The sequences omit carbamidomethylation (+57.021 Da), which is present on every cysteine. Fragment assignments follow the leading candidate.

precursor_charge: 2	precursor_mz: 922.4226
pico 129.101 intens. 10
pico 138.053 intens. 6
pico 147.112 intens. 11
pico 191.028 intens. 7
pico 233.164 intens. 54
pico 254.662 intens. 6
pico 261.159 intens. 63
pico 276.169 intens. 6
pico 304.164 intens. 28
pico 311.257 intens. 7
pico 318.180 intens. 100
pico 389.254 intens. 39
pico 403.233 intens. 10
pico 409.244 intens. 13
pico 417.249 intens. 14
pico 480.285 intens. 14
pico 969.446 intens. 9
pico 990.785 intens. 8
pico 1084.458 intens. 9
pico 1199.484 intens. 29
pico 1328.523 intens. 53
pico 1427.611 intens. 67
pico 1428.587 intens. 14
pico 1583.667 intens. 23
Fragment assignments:
m/z 318.180: b3
m/z 1427.611: y12
m/z 261.159: b2
m/z 233.164: a2
m/z 1328.523: y11
m/z 389.254: a4
m/z 1199.484: y10
m/z 304.164: int FGV
m/z 1583.667: y14
m/z 417.249: b4
m/z 480.285: y4
m/z 409.244: y3
m/z 147.112: y1
m/z 129.101: y1-H2O
m/z 403.233: int FGVV
m/z 1084.458: y9
m/z 969.446: y8
Proposed sequence: IFGVVEDDEDNMAYVK
Chance of being right: 0.99
Chemical formula: C81H122N18O29S; Theoretical neutral mass: 1842.8346 Da; Precursor error: -2.1 ppm; Share of listed intensity explained: 91%; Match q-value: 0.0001; Protein: cysteine--tRNA ligase (TGGT1_299810, S7UGP2); Position in protein: 673-688; Organism: Toxoplasma gondii; Precursor neutral mass: 1842.831 Da; Order taken from the database: I1-F2, E9-M12, Y14-V15

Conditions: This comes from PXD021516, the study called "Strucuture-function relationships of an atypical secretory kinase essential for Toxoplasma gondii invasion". The sample was taken from Toxoplasma gondii GT1. Protein cleavage by trypsin. Measurements were performed with Q Exactive Plus as the instrument.